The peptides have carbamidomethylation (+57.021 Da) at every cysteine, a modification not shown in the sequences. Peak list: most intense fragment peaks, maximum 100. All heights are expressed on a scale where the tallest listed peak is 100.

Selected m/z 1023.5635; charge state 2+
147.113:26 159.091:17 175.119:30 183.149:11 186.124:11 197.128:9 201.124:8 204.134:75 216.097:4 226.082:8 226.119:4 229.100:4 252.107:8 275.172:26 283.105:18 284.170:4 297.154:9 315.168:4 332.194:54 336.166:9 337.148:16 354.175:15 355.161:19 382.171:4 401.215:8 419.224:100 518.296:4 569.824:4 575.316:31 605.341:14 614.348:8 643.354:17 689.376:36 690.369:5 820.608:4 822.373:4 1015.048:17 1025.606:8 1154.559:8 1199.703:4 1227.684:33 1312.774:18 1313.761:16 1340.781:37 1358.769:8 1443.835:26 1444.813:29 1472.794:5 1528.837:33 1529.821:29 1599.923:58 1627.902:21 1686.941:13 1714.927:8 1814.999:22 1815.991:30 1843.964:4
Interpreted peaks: y1 (147.113), y2-18 (186.124), int. VT (201.124), y2 (204.134), int. SGA (216.097), y3 (275.172), b4-18 (297.154), b4 (315.168), y4 (332.194), y5-18 (401.215), y5 (419.224), y6 (518.296), b12-18^2+ (569.824), y7 (575.316), b13-18^2+ (605.341), b13^2+ (614.348), b7 (689.376), prec-17^2+ (1015.048), b13 (1227.684), a14 (1312.774), b14 (1340.781), b16 (1528.837), b17 (1627.902), a18 (1686.941), b18 (1714.927)
Candidates:
1) GVTGAFRPGVLTALMGVSGAGK, 99%
Molecular formula: C90H152N26O26S; Calculated mass: 2045.1092 Da; Mass error: +1.6 ppm; Share of listed intensity explained: 57%; Bonds covered: 11 of 21; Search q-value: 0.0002; Measured neutral mass: 2045.112 Da; Stretches of unproven order: G1-G4, A5-R7, P8-A13

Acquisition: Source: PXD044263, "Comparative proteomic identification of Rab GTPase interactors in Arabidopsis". Sample origin: Arabidopsis thaliana. Sample conditions: strain: Col-0; material: roots; treatment: naphthyl acetic acid; dose: 5 µM; time: 3 days after treatment (17 days growth); medium: 0.3x Murashige and Skoog, 1% sucrose, liquid; extract: anti-GFP co-immunoprecipitation of crosslinked microsomes. The peptides result from digestion with trypsin. Spectrometer: Q Exactive.